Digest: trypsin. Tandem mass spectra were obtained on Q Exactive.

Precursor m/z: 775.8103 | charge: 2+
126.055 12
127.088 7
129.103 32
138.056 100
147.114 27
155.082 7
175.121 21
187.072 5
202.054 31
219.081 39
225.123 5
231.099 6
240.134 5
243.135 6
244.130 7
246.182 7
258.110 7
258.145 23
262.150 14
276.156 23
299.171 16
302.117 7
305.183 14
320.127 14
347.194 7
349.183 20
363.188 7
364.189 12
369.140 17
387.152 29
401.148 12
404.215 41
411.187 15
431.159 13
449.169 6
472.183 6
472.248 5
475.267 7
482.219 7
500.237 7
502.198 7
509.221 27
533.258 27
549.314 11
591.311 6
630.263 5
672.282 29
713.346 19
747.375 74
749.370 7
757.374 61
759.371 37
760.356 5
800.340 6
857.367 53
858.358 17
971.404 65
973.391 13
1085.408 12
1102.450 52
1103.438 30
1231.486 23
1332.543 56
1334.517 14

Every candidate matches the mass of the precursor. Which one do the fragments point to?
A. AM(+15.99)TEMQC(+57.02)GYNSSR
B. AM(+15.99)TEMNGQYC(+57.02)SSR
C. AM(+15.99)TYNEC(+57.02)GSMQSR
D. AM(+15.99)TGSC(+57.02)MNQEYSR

B, sequence AM(+15.99)TEMNGQYC(+57.02)SSR.

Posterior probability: 99%
Labelled peaks:
175.121: y1+
262.150: y2+
349.183: y3+
509.221: y4+
672.282: y5+
800.340: y6+
857.367: y7+
971.404: y8+
1102.450: y9+
1231.486: y10+
1332.543: y11+
219.081: b2+
320.127: b3+
449.169: b4+
1085.408: y9-NH3+
155.082: b2-CH4SO+
302.117: b3-H2O+
431.159: b4-H2O+
630.263: b6-CH4SO+